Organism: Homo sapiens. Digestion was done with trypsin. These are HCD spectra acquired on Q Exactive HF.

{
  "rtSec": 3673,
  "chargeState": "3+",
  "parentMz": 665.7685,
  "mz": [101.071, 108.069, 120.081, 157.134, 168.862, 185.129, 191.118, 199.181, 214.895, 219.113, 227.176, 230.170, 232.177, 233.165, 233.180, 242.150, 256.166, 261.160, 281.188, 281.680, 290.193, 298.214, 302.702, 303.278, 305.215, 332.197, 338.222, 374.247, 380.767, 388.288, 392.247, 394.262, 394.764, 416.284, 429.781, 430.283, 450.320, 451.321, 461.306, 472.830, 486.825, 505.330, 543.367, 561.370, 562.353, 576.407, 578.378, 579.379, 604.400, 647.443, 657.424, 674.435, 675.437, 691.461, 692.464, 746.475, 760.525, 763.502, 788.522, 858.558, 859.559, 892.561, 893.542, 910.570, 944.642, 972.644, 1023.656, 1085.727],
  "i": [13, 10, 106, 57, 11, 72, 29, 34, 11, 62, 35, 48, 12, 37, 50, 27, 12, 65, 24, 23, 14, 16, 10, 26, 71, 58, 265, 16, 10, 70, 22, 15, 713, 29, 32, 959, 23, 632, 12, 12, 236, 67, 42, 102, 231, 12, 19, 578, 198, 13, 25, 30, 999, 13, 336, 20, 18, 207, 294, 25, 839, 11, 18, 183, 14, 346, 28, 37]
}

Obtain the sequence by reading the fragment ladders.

Neutral mass 1994.284 Da (precursor m/z 665.7685, 3+).

The y series goes from the C-terminus, and its starting value is water plus a proton (19.018):
y1 451.321: +432.303 = K(+304.21)
y2 579.379: +128.058 = Q
y3 692.464: +113.085 = L/I
y4 763.502: +71.038 = A
y5 910.570: +147.068 = F
y6 1023.656: +113.086 = L/I
Intact peptide (MH+) less the final y ion: 971.63 = a gap, left open

b-ion ladder, read starting at the N-terminus, from a single proton (1.007):
b1 392.247: +391.240 = S with the terminal +304.21
b2 505.330: +113.083 = L/I
b3 604.400: +99.070 = V
b4 675.437: +71.037 = A
b5 788.522: +113.085 = L/I
b6 859.559: +71.037 = A
b7 972.644: +113.085 = L/I
b8 1085.727: +113.083 = L/I

Matched peptide: (tmtpro)-SLVALALIFAIQK(tmtpro). Calculated mass: 1994.279 Da. Caveat: nothing in these steps tells L from I.

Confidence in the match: 99%
Assignments: 675.44 b4, 859.56 b6, 451.32 y1, 579.38 y2, 972.64 b7, 692.46 y3, 788.52 b5, 338.22 y3-17^2+, 562.35 y2-17, 763.50 y4, 604.40 b3, 910.57 y5, 120.08 Imm-F, 561.37 y2-18, 185.13 internal AL, 305.22 intact tag, 505.33 b2, 261.16 internal IF, 219.11 internal FA, 332.20 internal IFA, 157.13 internal AL-28, 233.17 internal IF-28, 1085.73 b8, 227.18 internal LI, 199.18 internal LI-28, 191.12 internal FA-28, 1023.66 y6, 242.15 internal IQ, 657.42 b4-18, 281.68 y2-17^2+, 392.25 b1, 746.48 y4-17, 760.53 a5, 893.54 y5-17, 374.25 internal LIF, 298.21 internal LAL, 944.64 a7, 290.19 y2^2+, 101.07 Imm-Q, 647.44 a4, 576.41 a3, 256.17 internal ALA